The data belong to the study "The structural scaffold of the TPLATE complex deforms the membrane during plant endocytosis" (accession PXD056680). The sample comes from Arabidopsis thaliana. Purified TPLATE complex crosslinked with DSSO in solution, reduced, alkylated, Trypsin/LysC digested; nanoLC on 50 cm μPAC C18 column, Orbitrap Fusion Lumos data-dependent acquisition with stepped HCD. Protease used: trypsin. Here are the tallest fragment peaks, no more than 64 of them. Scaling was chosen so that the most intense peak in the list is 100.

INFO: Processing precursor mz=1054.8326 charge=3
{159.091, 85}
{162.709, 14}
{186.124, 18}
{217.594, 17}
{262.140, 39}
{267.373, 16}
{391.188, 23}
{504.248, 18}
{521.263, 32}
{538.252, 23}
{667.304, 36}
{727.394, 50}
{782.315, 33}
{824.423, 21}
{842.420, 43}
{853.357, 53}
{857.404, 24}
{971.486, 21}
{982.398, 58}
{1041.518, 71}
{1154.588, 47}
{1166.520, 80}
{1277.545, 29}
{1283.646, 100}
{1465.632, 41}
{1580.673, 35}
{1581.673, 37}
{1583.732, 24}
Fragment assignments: 262.14 = y(2), 391.19 = y(3), 538.25 = y(4), 667.30 = y(5), 782.32 = y(6), 853.36 = y(7), 982.40 = y(8), 1166.52 = y(10), 1465.63 = y(13), 1580.67 = y(14), 186.12 = b(1), 727.39 = b(6), 842.42 = b(7), 1041.52 = b(9), 521.26 = b(9)++, 1154.59 = b(10), 1283.65 = b(11), 1277.55 = y(11)-NH3, 824.42 = b(7)-H2O, 159.09 = W immonium, 1581.67 = y(14) isotope
Best hit: [Carbamidomethyl]-KIEDAIDQAIEWLDGNQLAEADEFEDK
Estimated confidence: 0.90
Chemical formula: C137H208N34O52
Calculated monoisotopic mass: 3161.4677 Da
Precursor mass error: +2.6 ppm
Share of listed intensity explained: 88%
Cleavages seen: 16 of 26
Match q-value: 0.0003
Stretches of unproven order: I2-I6, Q8-A9, W12-L13, G15-Q17, L18-A19, D26-K27